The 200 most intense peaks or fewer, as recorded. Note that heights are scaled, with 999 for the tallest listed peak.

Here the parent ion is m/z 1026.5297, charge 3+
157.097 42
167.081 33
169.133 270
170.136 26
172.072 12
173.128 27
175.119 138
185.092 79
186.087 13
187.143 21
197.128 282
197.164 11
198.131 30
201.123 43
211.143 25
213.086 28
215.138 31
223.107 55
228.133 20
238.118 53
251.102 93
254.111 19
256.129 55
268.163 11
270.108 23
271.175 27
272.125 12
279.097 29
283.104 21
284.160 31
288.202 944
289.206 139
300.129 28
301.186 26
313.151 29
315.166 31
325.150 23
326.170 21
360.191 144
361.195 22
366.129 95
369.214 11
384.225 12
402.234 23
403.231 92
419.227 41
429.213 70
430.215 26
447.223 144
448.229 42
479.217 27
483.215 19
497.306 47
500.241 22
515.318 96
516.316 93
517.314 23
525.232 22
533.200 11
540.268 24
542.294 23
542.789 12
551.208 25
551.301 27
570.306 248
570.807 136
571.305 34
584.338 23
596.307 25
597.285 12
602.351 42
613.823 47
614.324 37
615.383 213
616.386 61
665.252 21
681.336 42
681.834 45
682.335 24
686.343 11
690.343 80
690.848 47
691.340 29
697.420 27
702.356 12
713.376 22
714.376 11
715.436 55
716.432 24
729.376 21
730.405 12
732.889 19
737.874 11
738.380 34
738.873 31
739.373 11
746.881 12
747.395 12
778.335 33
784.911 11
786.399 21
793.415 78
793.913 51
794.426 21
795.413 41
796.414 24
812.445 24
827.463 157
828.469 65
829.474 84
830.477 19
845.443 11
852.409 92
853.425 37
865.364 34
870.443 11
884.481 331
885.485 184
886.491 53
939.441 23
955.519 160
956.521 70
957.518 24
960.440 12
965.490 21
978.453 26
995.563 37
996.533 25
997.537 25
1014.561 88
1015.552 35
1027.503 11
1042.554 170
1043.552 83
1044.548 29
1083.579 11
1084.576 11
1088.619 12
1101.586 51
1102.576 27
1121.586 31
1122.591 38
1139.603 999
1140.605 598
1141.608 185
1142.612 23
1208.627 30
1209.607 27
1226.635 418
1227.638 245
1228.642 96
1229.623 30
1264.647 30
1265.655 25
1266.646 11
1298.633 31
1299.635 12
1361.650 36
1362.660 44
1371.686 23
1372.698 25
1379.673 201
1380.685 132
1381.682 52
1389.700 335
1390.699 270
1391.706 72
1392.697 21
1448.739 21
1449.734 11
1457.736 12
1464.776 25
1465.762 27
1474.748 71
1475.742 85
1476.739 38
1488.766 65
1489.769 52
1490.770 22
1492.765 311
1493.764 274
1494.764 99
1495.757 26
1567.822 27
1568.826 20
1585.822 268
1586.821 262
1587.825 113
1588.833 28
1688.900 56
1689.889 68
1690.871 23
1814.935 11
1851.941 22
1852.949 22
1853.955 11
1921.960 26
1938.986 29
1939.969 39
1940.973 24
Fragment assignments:
175.119	y_1+ +R
288.202	y_2+ +I
403.231	y_3+ +D
615.383	y_5+ +VI
730.405	y_6+ +D
827.463	y_7+ +P
884.481	y_8+ +G
955.519	y_9+ +A
1042.554	y_10+ +S
1139.603	y_11+ +P
570.306	y_11++
1226.635	y_12+ +S
613.823	y_12++
1389.700	y_13+ +Y
1488.766	y_14+ +V
1585.822	y_15+ +P
793.415	y_15++
301.186	b_3+ +KTA
402.234	b_4+ +T
515.318	b_5+ +L
602.351	b_6+ +S
715.436	b_7+ +L
829.474	b_8+ +N
1014.561	b_10+ +GQ
1101.586	b_11+ +S
551.301	b_11++
1264.647	b_12+ +Y
1379.673	b_13+ +D
690.343	b_13++
1492.765	b_14+ +L
746.881	b_14++
795.413	b_15++ +P
1688.900	b_16+ +V
1851.941	b_17+ +Y
1938.986	b_18+ +S
271.175	y_2-NH3+
713.376	y_6-NH3+
1121.586	y_11-H2O+
1208.627	y_12-H2O+
1209.607	y_12-NH3+
1371.686	y_13-H2O+
686.343	y_13-H2O++
1567.822	y_15-H2O+
1229.623	y_23-H2O++
284.160	b_3-NH3+
384.225	b_4-H2O+
497.306	b_5-H2O+
584.338	b_6-H2O+
697.420	b_7-H2O+
812.445	b_8-NH3+
1083.579	b_11-H2O+
542.294	b_11-H2O++
542.789	b_11-NH3++
1362.660	b_13-NH3+
681.336	b_13-H2O++
681.834	b_13-NH3++
1474.748	b_14-H2O+
1475.742	b_14-NH3+
737.874	b_14-H2O++
786.399	b_15-H2O++
1921.960	b_18-NH3+
1464.776	a_14+
157.097	internal SP-CO
167.081	internal SP-H2O
169.133	internal PV-CO
172.072	internal NG
173.128	internal LS-CO
185.092	internal SP
186.087	internal GQ
187.143	internal TL-CO
197.128	internal PV
201.123	internal LS
211.143	internal LP
213.086	internal PD
215.138	internal TL
223.107	internal SY-CO
228.133	internal LN
238.118	internal PSA-H2O
251.102	internal SY
254.111	internal SPS-H2O
256.129	internal PSA
270.108	internal GPD
272.125	internal SPS
279.097	internal YD
300.129	internal NGQ
313.151	internal PSAG
315.166	internal SLN
326.170	internal DLP
360.191	internal PVY
366.129	internal SYD
447.223	internal PVYS
479.217	internal SYDL
525.232	internal PSAGPD
540.268	internal PDVID
170.136	internal PV-CO 13C
198.131	internal PV 13C
289.206	y_2+ 13C
361.195	internal PVY 13C
448.229	internal PVYS 13C
570.807	y_11++ 13C
571.305	y_11++ 13C2
614.324	y_12++ 13C
616.386	y_5+ 13C
682.335	b_13-NH3++ 13C
690.848	b_13++ 13C
714.376	y_6-NH3+ 13C
793.913	y_15++ 13C
828.469	y_7+ 13C
830.477	b_8+ 13C
885.485	y_8+ 13C
886.491	y_8+ 13C2
956.521	y_9+ 13C
957.518	y_9+ 13C2
1043.552	y_10+ 13C
1044.548	y_10+ 13C2
1084.576	b_11-H2O+ 13C
1122.591	y_11-H2O+ 13C
1140.605	y_11+ 13C
1141.608	y_11+ 13C2
1142.612	y_11+ 13C3
1227.638	y_12+ 13C
1228.642	y_12+ 13C2
1265.655	b_12+ 13C
1372.698	y_13-H2O+ 13C
1380.685	b_13+ 13C
1381.682	b_13+ 13C2
1390.699	y_13+ 13C
1391.706	y_13+ 13C2
1476.739	b_14-NH3+ 13C
1489.769	y_14+ 13C
1490.770	y_14+ 13C2
1493.764	b_14+ 13C
1494.764	b_14+ 13C2
1495.757	b_14+ 13C3
1568.826	y_15-H2O+ 13C
1586.821	y_15+ 13C
1587.825	y_15+ 13C2
1588.833	y_15+ 13C3
1689.889	b_16+ 13C
1852.949	b_17+ 13C
1853.955	b_17+ 13C2
Hits:
- KTATLSLNGQSYDLPVYSPSAGPDVIDIR (99%)
Modified residues: none
Chemical formula: C136H217N35O46
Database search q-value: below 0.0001
From protein: Citrate synthase (gltA, Q5LRH1)
Residues: 6-34
Taxon: Ruegeria pomeroyi
Observed mass: 3076.567 Da
Residues whose order the peaks leave open: K1-A3, G9-Q10, V25-I26

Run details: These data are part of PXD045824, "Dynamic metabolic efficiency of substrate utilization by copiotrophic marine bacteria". Species listed for the study: Alteromonas macleodii and Ruegeria pomeroyi DSS-3. Sample conditions: strain: DSS-3; material: cells; medium: acetate. Cleaved with trypsin. What were the spectra measured on? Orbitrap Fusion.